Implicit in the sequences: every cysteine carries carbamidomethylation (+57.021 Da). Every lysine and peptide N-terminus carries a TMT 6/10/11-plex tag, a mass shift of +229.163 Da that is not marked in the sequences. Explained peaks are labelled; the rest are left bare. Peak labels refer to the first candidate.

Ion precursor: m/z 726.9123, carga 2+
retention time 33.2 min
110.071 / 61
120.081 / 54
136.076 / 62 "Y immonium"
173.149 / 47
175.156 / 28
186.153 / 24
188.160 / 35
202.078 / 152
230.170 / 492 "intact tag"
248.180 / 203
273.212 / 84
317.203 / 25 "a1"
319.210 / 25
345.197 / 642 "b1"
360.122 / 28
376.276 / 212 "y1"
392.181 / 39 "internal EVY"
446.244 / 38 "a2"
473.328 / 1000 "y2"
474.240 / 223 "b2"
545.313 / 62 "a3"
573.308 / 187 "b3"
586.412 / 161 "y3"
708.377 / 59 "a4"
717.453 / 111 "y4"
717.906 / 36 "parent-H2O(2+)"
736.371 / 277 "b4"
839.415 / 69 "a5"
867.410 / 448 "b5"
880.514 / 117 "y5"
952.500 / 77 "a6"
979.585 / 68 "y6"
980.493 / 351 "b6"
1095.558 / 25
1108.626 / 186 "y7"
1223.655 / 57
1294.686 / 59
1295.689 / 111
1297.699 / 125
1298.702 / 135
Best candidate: N[+0.9840]EVYMLPK
Match confidence: 99%
Modified residues: deamidation on N1
Chemical formula: C61[13C]8H111N11[15N]2O18S
Precursor error: +0.0 ppm
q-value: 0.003
Measured neutral mass: 1451.810 Da
Residues the ladder does not order: none

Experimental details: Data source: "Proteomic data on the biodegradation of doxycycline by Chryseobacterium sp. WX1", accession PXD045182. Sampled organism(s): Chryseobacterium sp. P567. The sample: strain: WX1; material: cells; time: 24 h; medium: doxycycline degradation medium. The sample was digested using trypsin. Peptides were fragmented with HCD and the spectra were recorded on Orbitrap Exploris 480.